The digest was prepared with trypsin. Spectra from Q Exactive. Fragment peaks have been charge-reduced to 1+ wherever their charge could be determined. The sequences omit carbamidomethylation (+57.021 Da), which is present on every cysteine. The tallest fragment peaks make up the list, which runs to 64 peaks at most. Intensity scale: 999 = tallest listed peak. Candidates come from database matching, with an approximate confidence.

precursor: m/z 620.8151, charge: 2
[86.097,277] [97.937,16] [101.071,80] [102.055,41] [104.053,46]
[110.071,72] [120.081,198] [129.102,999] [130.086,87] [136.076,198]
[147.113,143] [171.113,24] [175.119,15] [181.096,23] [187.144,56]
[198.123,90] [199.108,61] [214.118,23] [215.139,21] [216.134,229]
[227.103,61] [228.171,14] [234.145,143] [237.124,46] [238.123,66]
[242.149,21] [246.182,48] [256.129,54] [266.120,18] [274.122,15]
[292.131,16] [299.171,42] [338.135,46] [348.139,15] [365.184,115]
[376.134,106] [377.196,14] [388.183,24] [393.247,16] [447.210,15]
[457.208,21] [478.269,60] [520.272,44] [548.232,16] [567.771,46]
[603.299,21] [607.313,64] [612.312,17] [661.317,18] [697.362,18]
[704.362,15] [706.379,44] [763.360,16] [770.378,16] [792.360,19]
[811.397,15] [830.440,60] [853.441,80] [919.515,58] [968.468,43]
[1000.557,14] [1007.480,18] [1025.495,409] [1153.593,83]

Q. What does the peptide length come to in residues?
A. Its length is 11 residues.

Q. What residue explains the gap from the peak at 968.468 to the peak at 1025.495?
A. gap=57.027; residue=glycine (G); residue mass=57.021

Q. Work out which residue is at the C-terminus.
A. Lysine, K.

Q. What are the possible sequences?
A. SKGDFVEIMSK
Certainty: 99%

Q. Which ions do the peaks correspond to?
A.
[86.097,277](immonium L/I) [97.937,16](?) [101.071,80](?) [102.055,41](immonium E) [104.053,46](immonium M)
[110.071,72](?) [120.081,198](immonium F) [129.102,999](y1-H2O) [130.086,87](y1-NH3) [136.076,198](?)
[147.113,143](y1) [171.113,24](?) [175.119,15](?) [181.096,23](?) [187.144,56](?)
[198.123,90](b2-H2O) [199.108,61](b2-NH3) [214.118,23](?) [215.139,21](?) [216.134,229](b2)
[227.103,61](?) [228.171,14](?) [234.145,143](y2) [237.124,46](?) [238.123,66](?)
[242.149,21](?) [246.182,48](?) [256.129,54](b3-NH3) [266.120,18](?) [274.122,15](?)
[292.131,16](?) [299.171,42](?) [338.135,46](?) [348.139,15](?) [365.184,115](y3)
[376.134,106](?) [377.196,14](?) [388.183,24](b4) [393.247,16](?) [447.210,15](?)
[457.208,21](?) [478.269,60](y4) [520.272,44](?) [548.232,16](?) [567.771,46](?)
[603.299,21](?) [607.313,64](y5) [612.312,17](?) [661.317,18](?) [697.362,18](?)
[704.362,15](?) [706.379,44](y6) [763.360,16](b7) [770.378,16](?) [792.360,19](?)
[811.397,15](?) [830.440,60](?) [853.441,80](y7) [919.515,58](?) [968.468,43](y8)
[1000.557,14](?) [1007.480,18](b9) [1025.495,409](y9) [1153.593,83](y10)

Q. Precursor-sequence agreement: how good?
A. Error -1.0 ppm vs. calculated m/z 620.8157.

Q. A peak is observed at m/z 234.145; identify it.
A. Ion y2 is the peak at m/z 234.145: the last 2 residues (SK), charge 1+.

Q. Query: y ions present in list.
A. y1, y2, y3, y4, y5, y6, y7, y8, y9 and y10.

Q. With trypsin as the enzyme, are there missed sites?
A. 1, C-terminal to K2.